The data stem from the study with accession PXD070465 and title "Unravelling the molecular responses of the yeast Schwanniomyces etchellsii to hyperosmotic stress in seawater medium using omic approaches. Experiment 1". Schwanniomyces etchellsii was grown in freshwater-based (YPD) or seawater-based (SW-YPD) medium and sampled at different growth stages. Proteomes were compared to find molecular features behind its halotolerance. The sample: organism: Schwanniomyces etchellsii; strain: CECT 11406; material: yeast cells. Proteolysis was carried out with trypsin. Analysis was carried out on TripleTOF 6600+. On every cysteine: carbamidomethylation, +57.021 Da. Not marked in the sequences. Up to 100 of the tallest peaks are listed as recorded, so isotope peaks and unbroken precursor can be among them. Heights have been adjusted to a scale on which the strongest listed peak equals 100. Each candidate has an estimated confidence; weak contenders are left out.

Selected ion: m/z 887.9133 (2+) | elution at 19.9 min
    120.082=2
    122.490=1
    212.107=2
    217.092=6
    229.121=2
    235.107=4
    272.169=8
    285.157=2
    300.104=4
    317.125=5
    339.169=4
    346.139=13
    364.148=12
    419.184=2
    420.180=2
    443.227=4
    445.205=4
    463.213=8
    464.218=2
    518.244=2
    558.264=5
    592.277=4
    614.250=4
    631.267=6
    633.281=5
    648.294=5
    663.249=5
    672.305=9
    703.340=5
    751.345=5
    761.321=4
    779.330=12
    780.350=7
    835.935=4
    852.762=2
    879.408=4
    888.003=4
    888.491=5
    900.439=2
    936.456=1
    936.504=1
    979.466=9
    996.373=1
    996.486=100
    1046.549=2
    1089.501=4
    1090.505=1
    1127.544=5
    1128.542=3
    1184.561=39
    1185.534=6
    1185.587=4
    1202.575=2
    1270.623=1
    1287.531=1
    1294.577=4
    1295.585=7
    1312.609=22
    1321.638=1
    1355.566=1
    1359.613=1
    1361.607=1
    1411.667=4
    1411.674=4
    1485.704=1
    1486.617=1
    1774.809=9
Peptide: FSEVQGMPNLNDGNPR, probability 99%
Elemental formula: C74H115N23O26S
Calculated monoisotopic mass: 1773.8104 Da
Intensity explained: 75%
Observed mass: 1773.812 Da
Explained peaks:
| m/z | ion |
|---|---|
| 120.082 | Imm-F |
| 235.107 | b2 |
| 272.169 | y2 |
| 285.157 | VQG internal |
| 317.125 | QGM internal |
| 346.139 | b3-H2O |
| 364.148 | b3 |
| 443.227 | y4 |
| 445.205 | b4-H2O |
| 463.213 | b4 |
| 464.218 | b4 iso1 |
| 558.264 | y5 |
| 631.267 | b6-NH3 |
| 648.294 | b6 |
| 672.305 | y6 |
| 751.345 | a7 |
| 761.321 | b7-H2O |
| 779.330 | b7 |
| 879.408 | prec-NH3²⁺ |
| 979.466 | y9-NH3 |
| 996.486 | y9 |
| 1127.544 | y10 |
| 1128.542 | y10 iso1 |
| 1184.561 | y11 |
| 1294.577 | y12-H2O |
| 1295.585 | y12-NH3 |
| 1312.609 | y12 |
| 1411.674 | y13 |
| 1486.617 | b14-NH3 |
| 1774.809 | prec |